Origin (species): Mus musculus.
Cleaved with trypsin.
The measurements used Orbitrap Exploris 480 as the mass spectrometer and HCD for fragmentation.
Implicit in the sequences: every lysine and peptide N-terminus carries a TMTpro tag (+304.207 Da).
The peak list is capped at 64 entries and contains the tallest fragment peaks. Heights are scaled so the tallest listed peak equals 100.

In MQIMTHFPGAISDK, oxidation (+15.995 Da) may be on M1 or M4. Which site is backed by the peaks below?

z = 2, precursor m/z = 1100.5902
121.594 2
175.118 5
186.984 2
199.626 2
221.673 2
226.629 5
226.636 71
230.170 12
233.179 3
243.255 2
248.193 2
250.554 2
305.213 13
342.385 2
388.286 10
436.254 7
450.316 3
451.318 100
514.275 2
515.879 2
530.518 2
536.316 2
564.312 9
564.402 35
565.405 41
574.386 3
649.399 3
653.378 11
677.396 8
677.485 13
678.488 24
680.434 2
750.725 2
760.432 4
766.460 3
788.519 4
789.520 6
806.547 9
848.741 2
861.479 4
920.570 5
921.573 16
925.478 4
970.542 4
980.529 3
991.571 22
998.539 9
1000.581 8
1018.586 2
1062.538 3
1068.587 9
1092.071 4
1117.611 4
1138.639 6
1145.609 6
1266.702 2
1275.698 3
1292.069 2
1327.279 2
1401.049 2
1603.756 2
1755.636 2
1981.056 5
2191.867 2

The evidence from b1+ at 436.254, b2+ at 564.312 and b3+ at 677.396 fits M4 and not M1. The site of modification is M4; the peptide is MQIM[+15.9949]THFPGAISDK.

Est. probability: 99%
Matched peaks:
cleaved tag 305.213
b1+ 436.254
y1+ 451.318
a2+ 536.316
b2+ 564.312
a3+ 649.399
y3+ 653.378
b3+ 677.396
b4-CH4SO+ 760.432
y4+ 766.460
b5-CH4SO+ 861.479
b5+ 925.478
y7+ 991.571
b6-CH4SO+ 998.539
b6+ 1062.538
p-CH4SO++ 1068.587
p-NH3++ 1092.071
y8+ 1138.639
b7-CH4SO+ 1145.609
y9+ 1275.698